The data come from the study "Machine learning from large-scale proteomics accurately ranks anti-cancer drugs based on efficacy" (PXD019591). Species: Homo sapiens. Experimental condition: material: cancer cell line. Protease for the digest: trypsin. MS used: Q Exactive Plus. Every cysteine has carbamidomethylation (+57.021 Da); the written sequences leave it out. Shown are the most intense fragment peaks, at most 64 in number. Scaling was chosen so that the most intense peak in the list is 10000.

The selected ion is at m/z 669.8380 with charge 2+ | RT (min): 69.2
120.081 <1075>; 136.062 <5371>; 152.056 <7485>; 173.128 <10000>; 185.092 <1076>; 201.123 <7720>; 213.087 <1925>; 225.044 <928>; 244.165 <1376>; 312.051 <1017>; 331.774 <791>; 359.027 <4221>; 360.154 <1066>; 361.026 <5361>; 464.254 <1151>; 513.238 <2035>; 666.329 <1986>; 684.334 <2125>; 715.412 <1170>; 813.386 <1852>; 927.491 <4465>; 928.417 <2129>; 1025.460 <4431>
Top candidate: SLLPDFLQT[Phospho]PK (0.99)
Modified residues: phosphorylation on T9
Calculated monoisotopic mass: 1337.6632 Da
Precursor mass error: -1.3 ppm
Explained intensity: 61%
Bonds covered: 6 of 10
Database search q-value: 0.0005
Observed mass: 1337.661 Da
Order not fixed by the main ion series: S1-L2, L7-T9, P10-K11
Peak labels: 173.13 a2, 201.12 b2, 927.49 y8-H3PO4, 1025.46 y8, 928.42 y7, 513.24 y8++, 666.33 y5, 213.09 int(PD), 813.39 y6, 244.17 y2, 715.41 y6-H3PO4, 464.25 y8-H3PO4++, 185.09 int(PD-CO), 120.08 Imm-F, 360.15 int(PDF)